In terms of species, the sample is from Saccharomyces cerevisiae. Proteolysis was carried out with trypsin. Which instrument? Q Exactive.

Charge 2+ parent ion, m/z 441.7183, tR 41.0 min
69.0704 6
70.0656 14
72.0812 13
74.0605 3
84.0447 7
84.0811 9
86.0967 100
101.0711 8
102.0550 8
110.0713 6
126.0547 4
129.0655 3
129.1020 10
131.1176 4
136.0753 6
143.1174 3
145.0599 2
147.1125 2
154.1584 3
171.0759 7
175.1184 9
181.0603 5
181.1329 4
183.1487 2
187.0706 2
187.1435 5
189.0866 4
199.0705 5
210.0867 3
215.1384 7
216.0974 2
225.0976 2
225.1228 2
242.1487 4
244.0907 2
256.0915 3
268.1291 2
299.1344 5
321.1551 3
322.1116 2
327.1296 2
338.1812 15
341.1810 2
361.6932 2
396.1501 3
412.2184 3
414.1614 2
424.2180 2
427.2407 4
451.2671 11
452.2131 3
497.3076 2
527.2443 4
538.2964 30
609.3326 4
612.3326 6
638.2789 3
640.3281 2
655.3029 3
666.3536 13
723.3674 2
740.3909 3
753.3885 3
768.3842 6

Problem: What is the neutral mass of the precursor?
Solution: With 1.00728 as the proton mass, (m/z − 1.00728) × 2 = 881.422 Da.

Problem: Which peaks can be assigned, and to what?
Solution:
175.1184	y_1 +R
338.1812	y_2 +Y
451.2671	y_3 +L
538.2964	y_4 +S
609.3326	y_5 +A
666.3536	y_6 +G
753.3885	y_7 +S
321.1551	y_2-NH3
199.0705	b_2-H2O
256.0915	b_3-H2O
327.1296	b_4-H2O
414.1614	b_5-H2O
527.2443	b_6-H2O
102.0550	a_1
189.0866	a_2
101.0711	internal GA-CO
129.0655	internal GA
145.0599	internal SG
216.0974	internal SGA
84.0447	Imm-E-H2O
86.0967	Imm-L/I
136.0753	Imm-Y

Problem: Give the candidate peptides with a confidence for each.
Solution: ESGASLYR (confident)

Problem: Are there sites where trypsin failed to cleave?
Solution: Missed cleavages: none.

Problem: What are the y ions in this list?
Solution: y1, y2, y3, y4, y5, y6 and y7.

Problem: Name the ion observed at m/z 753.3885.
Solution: The peak at m/z 753.3885 comes from y_7, that is, the last 7 residues (SGASLYR), charge 1+.

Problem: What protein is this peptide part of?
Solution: Arrestin-related trafficking adapter 3 (ALY2, P47029), residues 145 to 152.